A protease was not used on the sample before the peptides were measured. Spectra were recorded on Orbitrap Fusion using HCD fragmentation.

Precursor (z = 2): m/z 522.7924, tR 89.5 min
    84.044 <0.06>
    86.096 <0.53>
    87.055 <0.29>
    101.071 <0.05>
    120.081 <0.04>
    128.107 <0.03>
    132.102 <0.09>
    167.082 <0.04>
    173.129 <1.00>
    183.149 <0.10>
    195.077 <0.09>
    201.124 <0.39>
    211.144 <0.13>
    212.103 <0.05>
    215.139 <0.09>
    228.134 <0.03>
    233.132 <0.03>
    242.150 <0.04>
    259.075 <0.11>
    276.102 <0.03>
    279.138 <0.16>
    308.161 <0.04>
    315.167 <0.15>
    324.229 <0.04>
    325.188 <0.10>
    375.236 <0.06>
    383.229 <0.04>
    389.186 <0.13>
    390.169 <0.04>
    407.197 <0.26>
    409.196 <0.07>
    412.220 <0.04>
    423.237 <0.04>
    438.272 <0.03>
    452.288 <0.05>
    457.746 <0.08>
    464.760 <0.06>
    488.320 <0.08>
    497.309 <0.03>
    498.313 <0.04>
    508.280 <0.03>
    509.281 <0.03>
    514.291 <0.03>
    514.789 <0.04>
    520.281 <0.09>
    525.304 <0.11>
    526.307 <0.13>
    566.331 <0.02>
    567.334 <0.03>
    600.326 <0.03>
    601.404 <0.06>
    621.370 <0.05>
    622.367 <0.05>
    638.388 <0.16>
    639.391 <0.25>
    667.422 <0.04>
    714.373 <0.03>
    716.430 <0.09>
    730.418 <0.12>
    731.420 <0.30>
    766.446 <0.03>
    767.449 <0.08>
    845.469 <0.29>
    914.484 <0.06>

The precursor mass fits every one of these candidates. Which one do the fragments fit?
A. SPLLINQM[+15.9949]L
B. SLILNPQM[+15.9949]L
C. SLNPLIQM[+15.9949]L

Option: C; peptide: SLNPLIQM[+15.9949]L. Ion matches (b and y): 5 for A, 6 for B and 11 for C.

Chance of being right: 0.99
Peak annotations:
  132.102 y1
  279.138 y2
  407.197 y3
  520.281 y4
  730.418 y6
  201.124 b2
  315.167 b3
  412.220 b4
  525.304 b5
  638.388 b6
  766.446 b7
  215.139 y2-64
  389.186 y3-18
  390.169 y3-17
  508.280 b5-17
  173.129 a2
  497.309 a5
  183.149 internal-PL-28
  211.144 internal-PL
  212.103 internal-NP
  228.134 internal-LN
  242.150 internal-IQ
  276.102 internal-QM[+15.9949]
  324.229 internal-PLI
  325.188 internal-LNP
  438.272 internal-LNPL
  452.288 internal-PLIQ
  84.044 Q-17 immonium
  86.096 L/I immonium
  87.055 N immonium
  101.071 Q immonium
Probable second peptide in the scan: SLEDLLTRV [z=2] - y3 375.236, y4 488.320, y5 601.404, y6 716.430, y7 845.469